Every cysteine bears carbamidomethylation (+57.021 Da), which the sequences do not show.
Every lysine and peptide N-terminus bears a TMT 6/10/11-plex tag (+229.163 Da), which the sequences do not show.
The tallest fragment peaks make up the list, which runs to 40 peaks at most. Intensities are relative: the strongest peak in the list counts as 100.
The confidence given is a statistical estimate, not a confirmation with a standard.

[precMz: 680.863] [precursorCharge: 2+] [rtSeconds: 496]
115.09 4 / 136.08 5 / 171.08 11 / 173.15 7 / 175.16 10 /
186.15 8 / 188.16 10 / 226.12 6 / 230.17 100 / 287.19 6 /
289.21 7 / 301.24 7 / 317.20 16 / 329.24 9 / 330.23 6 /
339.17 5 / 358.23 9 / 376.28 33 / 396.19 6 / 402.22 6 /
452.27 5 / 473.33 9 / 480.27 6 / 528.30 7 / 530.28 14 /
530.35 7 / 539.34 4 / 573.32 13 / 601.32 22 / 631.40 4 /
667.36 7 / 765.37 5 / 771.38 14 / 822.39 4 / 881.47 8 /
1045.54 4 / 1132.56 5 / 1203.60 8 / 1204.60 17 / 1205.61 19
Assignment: SYGGGGGGYK, probability 0.99
Chemical formula: C55[13C]8H95N13[15N]2O18 | Calculated mass: 1359.7189 Da | Intensity explained: 43% | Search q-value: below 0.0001 | Species: Danio rerio | Precursor neutral mass: 1359.711 Da | Residues the ladder does not order: none
Explained peaks:
- immonium Y, 136.08
- tag ion, 230.17
- a1+, 289.21
- b1+, 317.20
- y1+, 376.28
- a2+, 452.27
- b2+, 480.27
- y2+, 539.34
- b7+, 765.37
- b8+, 822.39
- y8+, 881.47

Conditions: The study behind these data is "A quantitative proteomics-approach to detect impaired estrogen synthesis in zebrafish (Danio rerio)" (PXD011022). The sample was sourced from Danio rerio. Conditions of this sample: material: testis; time: 21 days exposure. Proteolysis was carried out with trypsin. Measurements were performed with Q Exactive as the instrument.